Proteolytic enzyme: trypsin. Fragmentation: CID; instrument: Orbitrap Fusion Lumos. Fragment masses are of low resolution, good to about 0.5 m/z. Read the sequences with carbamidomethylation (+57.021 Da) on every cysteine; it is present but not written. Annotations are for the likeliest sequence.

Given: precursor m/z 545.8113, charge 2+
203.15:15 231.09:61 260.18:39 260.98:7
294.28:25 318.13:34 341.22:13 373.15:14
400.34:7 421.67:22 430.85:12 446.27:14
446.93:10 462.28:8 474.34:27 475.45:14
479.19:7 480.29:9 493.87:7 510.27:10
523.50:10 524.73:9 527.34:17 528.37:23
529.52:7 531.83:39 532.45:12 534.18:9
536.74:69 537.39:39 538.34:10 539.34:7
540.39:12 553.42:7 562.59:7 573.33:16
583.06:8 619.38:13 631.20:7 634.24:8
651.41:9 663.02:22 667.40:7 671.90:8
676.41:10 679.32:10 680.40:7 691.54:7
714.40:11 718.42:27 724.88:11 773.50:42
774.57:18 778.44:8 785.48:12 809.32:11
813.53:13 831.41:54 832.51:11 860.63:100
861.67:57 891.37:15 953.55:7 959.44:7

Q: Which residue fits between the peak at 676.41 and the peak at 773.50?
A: A difference of 97.09 is observed; it matches proline (P), residue mass 97.05.

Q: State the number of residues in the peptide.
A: Residue count: 10.

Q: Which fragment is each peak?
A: y2 +KI = 260.18 | y3 +I = 373.15 | y5 +FV = 619.38 | y6 +G = 676.41 | y7 +P = 773.50 | y8 +S = 860.63 | y8^2+ = 430.85 | b2 +TE = 231.09 | b3 +S = 318.13 | b7 = 718.42 | b8 +I = 831.41 | b9 +K = 959.44 | b9^2+ = 480.29 | a2 = 203.15 | precursor-H2O^2+ = 536.74 | y7 isotope = 774.57 | b8 isotope = 832.51 | y8 isotope = 861.67

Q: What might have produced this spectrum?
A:
  TESPGFVIKI, probability 0.99

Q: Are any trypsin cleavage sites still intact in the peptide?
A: The peptide has 1, after K9.

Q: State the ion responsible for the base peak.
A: You are looking at y8 at m/z 860.63, which corresponds to the last 8 residues (SPGFVIKI), charge 1+.